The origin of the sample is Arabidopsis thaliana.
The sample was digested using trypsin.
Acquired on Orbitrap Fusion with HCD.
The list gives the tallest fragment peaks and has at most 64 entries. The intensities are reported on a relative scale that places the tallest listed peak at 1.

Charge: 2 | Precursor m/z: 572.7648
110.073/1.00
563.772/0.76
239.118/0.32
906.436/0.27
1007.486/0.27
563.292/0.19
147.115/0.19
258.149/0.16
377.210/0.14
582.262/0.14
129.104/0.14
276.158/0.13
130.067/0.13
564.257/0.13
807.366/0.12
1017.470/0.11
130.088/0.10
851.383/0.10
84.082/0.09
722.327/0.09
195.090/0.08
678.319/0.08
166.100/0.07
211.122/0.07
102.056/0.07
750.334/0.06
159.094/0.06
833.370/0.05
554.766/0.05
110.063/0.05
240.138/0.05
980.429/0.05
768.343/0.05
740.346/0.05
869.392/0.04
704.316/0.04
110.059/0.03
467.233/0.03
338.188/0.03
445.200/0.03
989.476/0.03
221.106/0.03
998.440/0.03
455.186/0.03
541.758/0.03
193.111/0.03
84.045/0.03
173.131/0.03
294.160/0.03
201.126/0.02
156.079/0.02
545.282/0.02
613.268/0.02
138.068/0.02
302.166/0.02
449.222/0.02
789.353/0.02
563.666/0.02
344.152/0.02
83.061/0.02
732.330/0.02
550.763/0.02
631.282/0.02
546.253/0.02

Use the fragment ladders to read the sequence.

For precursor m/z 572.7648 and charge 2+: neutral mass 1143.515 Da.

Reading the y ions from the C-terminus, with water plus a proton (19.018) as the start:
y1 147.115: +128.097 = K
y2 276.158: +129.043 = E
y3 377.210: +101.052 = T
y4 563.292: +186.082 = W
y5 678.319: +115.027 = D
y6 807.366: +129.047 = E
y7 906.436: +99.070 = V
y8 1007.486: +101.050 = T
Between the last y ion and the whole peptide (MH+): 137.04 = H

Beginning at a proton (1.007), read the b ions from the N-terminus:
b2 239.118: +238.111 = perhaps H + T (order unknown)
b3 338.188: +99.070 = V
b4 467.233: +129.045 = E
b5 582.262: +115.029 = D
b6 768.343: +186.081 = W
b7 869.392: +101.049 = T
b8 998.440: +129.048 = E
Last b ion to whole peptide (MH+, less water): 128.07 = K

Match = HTVEDWTEK, mass (calc.) = 1143.520 Da.

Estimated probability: 99%
Assignments:
H immonium: 110.073
prec-H2O++: 563.772
b2: 239.118
y7: 906.436
y8: 1007.486
y4: 563.292
y1: 147.115
y2-H2O: 258.149
y3: 377.210
b5: 582.262
y1-H2O: 129.104
y2: 276.158
y6: 807.366
y1-NH3: 130.088
b7-H2O: 851.383
K-NH3 immonium: 84.082
y5: 678.319
a2: 211.122
E immonium: 102.056
b6-H2O: 750.334
W immonium: 159.094
b8-H2O: 980.429
b6: 768.343
a6: 740.346
b7: 869.392
b4: 467.233
b3: 338.188
int(TVED): 445.200
y8-H2O: 989.476
b2-H2O: 221.106
b8: 998.440
E-H2O immonium: 84.045
int(TV-CO): 173.131
int(TV): 201.126
y4-H2O: 545.282
b4-H2O: 449.222
y6-H2O: 789.353
int(VED): 344.152